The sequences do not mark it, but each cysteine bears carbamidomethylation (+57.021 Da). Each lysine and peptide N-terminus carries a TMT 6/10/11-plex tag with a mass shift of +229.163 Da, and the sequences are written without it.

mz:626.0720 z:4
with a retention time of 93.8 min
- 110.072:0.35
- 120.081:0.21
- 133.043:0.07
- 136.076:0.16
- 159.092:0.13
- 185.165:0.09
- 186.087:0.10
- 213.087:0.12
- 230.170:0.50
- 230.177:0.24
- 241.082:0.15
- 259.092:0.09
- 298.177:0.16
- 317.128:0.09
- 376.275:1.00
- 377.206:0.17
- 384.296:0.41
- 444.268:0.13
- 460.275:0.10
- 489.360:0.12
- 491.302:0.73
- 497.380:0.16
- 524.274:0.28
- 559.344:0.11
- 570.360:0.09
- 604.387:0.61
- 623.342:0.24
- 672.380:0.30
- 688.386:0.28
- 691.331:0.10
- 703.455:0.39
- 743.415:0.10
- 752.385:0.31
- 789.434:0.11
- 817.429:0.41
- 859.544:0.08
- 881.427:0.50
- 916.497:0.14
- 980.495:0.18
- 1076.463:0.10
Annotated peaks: 120.081 = F immonium; 133.043 = C(cam) immonium; 186.087 = int(GQ); 230.170 = whole tag; 241.082 = int(EE-H2O); 259.092 = int(EE); 317.128 = int(CGV); 376.275 = y(1); 377.206 = b(1); 460.275 = b(2)-CH4SO; 491.302 = y(2); 524.274 = b(2); 559.344 = b(3)-CH4SO; 604.387 = y(3); 623.342 = b(3); 688.386 = b(4)-CH4SO; 703.455 = y(4); 752.385 = b(4); 817.429 = b(5)-CH4SO; 859.544 = y(6); 881.427 = b(5); 916.497 = b(6)-CH4SO; 980.495 = b(6)
Proposed sequence: M[Oxidation]FVEEVSTGQECGVVLDK (confidence 99%)
Theoretical neutral mass: 2500.2595 Da
Precursor error: -0.2 ppm
Backbone bonds with an ion: 11 of 17
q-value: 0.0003
Precursor neutral mass: 2500.259 Da

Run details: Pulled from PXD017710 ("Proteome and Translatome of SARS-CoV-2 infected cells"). Taxon: Homo sapiens. Conditions of this sample: run type: fraction series; material: cells; fraction: 3. The proteins had been digested by trypsin. Run on Q Exactive HF, fragmented with HCD.